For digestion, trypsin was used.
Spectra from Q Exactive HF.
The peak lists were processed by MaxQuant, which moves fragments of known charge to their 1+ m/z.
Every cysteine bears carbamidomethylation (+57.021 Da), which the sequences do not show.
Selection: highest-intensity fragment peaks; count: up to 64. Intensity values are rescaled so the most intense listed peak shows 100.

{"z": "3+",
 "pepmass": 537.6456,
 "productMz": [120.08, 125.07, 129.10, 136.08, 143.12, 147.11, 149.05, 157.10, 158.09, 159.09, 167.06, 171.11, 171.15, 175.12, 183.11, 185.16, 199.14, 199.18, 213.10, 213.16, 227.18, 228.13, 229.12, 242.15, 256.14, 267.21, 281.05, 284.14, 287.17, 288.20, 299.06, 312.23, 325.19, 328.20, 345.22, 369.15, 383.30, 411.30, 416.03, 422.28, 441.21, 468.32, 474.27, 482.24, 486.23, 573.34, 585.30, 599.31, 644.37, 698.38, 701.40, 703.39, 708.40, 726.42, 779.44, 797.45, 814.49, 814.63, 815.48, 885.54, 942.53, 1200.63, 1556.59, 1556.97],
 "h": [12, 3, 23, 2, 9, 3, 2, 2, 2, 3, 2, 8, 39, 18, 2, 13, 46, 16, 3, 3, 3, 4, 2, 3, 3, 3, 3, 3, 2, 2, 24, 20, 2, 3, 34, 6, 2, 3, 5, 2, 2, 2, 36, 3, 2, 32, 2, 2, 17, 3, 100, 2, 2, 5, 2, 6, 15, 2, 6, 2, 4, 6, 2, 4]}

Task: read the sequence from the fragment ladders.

Precursor: m/z 537.6456; charge: 3+; neutral mass: 1609.915 Da.

The y series goes from the C-terminus, and its starting value is water plus a proton (19.018):
y1 175.12: +156.10 = R
y2 288.20: +113.08 = L/I
y3 345.22: +57.02 = G
y4 474.27: +129.05 = E
y5 573.34: +99.07 = V
y6 644.37: +71.03 = A
y7 701.40: +57.03 = G
y 942.53: +241.13 = perhaps L/I + Q (order unknown)
y 1200.63: +258.10 = possibly E + E
The last y ion falls 410.29 short of MH+, which corresponds to a gap that this step does not resolve

b ladder as read from the N-terminus, with a proton (1.007) as the base:
b2 199.14: +198.13 = possibly V + V
b3 312.23: +113.09 = L/I
b4 411.30: +99.07 = V
b5 468.32: +57.02 = G
b 726.42: +258.10 = possibly E + E
b 797.45: +71.03 = A

Across the two ladders, b 468.32 to the complement of y 942.53: 201.08 = perhaps N + S (order unknown)
Across the two ladders, b 726.42 to the complement of y 942.53: 57.02 = G
Across the two ladders, b 797.45 to the complement of y 701.40: 113.08 = L/I

Reading, N- to C-terminus: [gap 198.13]LVG[gap 201.08]GALGAVEGLR (unresolved stretches are given as masses). Leu and Ile weigh the same, so both are written L.

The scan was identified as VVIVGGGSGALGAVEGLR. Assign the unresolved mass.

198.13: VV, 198.137 by calculation
201.08: GGS, 201.075 by calculation
The peptide's calculated mass is 1609.915 Da.

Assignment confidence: near certain
Annotated peaks: 701.40 (y7), 199.14 (b2), 171.15 (a2), 474.27 (y4), 345.22 (y3), 573.34 (y5), 129.10 (internal VG-28), 312.23 (b3), 175.12 (y1), 644.37 (y6), 185.16 (internal VI-28), 143.12 (internal LG-28), 171.11 (internal LG), 797.45 (b10), 1200.63 (y14), 726.42 (b9), 942.53 (y10), 228.13 (internal GAV), 411.30 (b4), 698.38 (y16-17^2+), 242.15 (internal GAL), 213.16 (internal VI), 328.20 (y3-17), 708.40 (b9-18), 468.32 (b5), 158.09 (y1-17), 229.12 (internal VE), 383.30 (a4), 157.10 (internal VG), 779.44 (b10-18), 288.20 (y2), 287.17 (y5^2+)